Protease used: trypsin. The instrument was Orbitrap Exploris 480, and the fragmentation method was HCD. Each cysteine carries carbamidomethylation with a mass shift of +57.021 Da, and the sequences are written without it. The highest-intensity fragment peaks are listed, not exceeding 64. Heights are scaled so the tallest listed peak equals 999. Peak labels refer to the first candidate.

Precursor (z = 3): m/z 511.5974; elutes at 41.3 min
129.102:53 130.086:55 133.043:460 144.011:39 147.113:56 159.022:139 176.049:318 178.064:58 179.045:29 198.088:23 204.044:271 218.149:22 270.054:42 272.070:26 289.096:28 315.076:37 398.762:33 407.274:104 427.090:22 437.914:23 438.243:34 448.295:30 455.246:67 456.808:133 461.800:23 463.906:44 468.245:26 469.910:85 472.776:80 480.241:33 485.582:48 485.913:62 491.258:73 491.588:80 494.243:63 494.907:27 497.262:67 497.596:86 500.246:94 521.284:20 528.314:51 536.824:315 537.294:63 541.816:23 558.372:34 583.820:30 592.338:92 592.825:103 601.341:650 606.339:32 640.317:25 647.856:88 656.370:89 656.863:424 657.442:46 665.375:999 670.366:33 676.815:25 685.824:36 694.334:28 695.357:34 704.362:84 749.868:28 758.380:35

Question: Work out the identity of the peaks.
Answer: y11^2+ = 665.375, y10^2+ = 601.341, immonium C(cam) = 133.043, y11-NH3^2+ = 656.863, a1 = 176.049, y9^2+ = 536.824, b1 = 204.044, y8^2+ = 456.808, y7^2+ = 407.274, y10-H2O^2+ = 592.338, y11-H2O^2+ = 656.370, y1 = 147.113, y1-NH3 = 130.086, y1-H2O = 129.102, y9-NH3^2+ = 528.314, y6 = 657.442, b2-NH3 = 315.076, y5 = 558.372, y7-NH3^2+ = 398.762, y8-NH3^2+ = 448.295, y2 = 218.149

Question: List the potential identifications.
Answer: (carb)-CQECVRVIRAAK
Certainty: 0.90

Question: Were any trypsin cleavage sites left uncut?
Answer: 2 skipped, after R6 and R9.